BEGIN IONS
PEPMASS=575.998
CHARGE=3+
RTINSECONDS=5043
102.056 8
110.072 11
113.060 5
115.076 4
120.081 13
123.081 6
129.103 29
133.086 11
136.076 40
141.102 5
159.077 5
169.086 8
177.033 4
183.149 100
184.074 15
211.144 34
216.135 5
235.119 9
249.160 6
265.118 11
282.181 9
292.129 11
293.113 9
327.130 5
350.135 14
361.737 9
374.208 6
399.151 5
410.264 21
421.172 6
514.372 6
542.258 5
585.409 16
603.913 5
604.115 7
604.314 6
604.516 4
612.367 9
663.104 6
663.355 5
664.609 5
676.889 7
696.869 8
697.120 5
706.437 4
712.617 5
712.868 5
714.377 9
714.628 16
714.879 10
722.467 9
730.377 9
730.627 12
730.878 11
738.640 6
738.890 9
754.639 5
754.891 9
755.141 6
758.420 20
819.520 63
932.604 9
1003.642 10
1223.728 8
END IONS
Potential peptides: {"PIYEGYALPHAILRL": 0.99}
Chemical formula: C83H128N20O20
Monoisotopic mass: 1724.9614 Da
Intensity explained: 61%
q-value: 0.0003
Observed mass: 1724.972 Da
Explained peaks: E immonium at 102.056, H immonium at 110.072, Y immonium at 136.076, a2 at 183.149, b2 at 211.144, internal PH at 235.119, internal YE-CO at 265.118, internal ALP at 282.181, internal GYA at 292.129, internal YE at 293.113, internal YEG at 350.135, y6²⁺ at 361.737, b3 at 374.208, y7²⁺ at 410.264, internal EGYA at 421.172, y4 at 514.372, b5-H2O at 542.258, y5 at 585.409, y11²⁺ at 612.367, b12²⁺ at 663.355, y12²⁺ at 676.889, y6 at 722.467, y13²⁺ at 758.420, y7 at 819.520, y8 at 932.604, y9 at 1003.642, y11 at 1223.728

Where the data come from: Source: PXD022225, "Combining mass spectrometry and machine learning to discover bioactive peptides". organism=Mus musculus. Sample details: material: brain; strain: C57BL/KS; genotype: Lepr db/+; health: lean control; time: age 15 weeks. Which protease was used? None; the peptides were measured undigested. Fragmentation was carried out by HCD.